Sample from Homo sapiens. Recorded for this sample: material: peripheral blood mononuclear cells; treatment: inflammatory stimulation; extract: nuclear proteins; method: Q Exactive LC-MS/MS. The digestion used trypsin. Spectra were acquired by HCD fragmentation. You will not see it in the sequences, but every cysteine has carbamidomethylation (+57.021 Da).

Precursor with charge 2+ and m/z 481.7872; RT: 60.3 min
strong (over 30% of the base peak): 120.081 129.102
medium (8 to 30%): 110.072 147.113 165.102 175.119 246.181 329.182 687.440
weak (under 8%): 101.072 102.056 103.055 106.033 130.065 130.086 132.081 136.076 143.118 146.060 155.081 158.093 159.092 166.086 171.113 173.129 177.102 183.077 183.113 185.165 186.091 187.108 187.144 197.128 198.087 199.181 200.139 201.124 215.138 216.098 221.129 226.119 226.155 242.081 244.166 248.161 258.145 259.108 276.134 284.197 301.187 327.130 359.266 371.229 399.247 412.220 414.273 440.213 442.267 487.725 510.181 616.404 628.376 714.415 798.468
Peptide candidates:
* FQASGLIVK (prob. 99%)
Chemical formula: C45H75N11O12
Monoisotopic mass: 961.5597 Da
Explained intensity: 57%
Protein match: Activating signal cointegrator 1 complex subunit 1 (ASCC1, Q8N9N2)
Taxon: Homo sapiens
Measured neutral mass: 961.560 Da
Order not shown by the fragments: F1-Q2, S4-L6
Peaks accounted for: {"imm. Q": 101.072, "imm. F": 120.081, "y1-H2O": 129.102, "y1-NH3": 130.086, "internal GL-CO": 143.118, "y1": 147.113, "internal GL": 171.113, "internal ASG-H2O": 198.087, "internal ASG": 216.098, "y2": 246.181, "internal SGL": 258.145, "b2-NH3": 259.108, "b2": 276.134, "internal GLI": 284.197, "internal ASGL": 329.182, "y3": 359.266, "internal SGLI": 371.229, "y8-H2O 2+": 399.247, "y6": 616.404, "y7": 687.440, "y8-NH3": 798.468}